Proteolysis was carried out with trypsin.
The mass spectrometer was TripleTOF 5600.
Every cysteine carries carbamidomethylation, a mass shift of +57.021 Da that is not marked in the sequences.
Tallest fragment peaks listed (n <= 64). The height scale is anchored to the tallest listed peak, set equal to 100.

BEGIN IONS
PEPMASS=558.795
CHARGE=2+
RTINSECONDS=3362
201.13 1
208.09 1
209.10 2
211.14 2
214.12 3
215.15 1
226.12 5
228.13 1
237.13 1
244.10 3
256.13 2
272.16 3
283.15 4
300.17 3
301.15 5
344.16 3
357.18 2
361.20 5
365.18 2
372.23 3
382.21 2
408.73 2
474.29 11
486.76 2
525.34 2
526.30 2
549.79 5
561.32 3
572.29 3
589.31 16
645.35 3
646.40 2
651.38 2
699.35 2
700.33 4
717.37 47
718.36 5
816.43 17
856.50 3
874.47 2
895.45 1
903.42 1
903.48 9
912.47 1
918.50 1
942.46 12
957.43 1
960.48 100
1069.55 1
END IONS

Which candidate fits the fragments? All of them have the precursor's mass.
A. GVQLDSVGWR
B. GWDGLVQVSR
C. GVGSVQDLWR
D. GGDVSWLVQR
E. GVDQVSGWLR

C; GVGSVQDLWR.

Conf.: 0.99
Fragment annotation: 300.17 [internal-LW], 301.15 [b(4)], 357.18 [internal-QDL], 361.20 [y(2)], 382.21 [b(5)-H2O], 408.73 [y(6)++], 474.29 [y(3)], 549.79 [prec-H2O++], 572.29 [y(4)-NH3], 589.31 [y(4)], 699.35 [y(5)-H2O], 700.33 [y(5)-NH3], 717.37 [y(5)], 816.43 [y(6)], 903.48 [y(7)], 942.46 [b(9)], 960.48 [y(8)]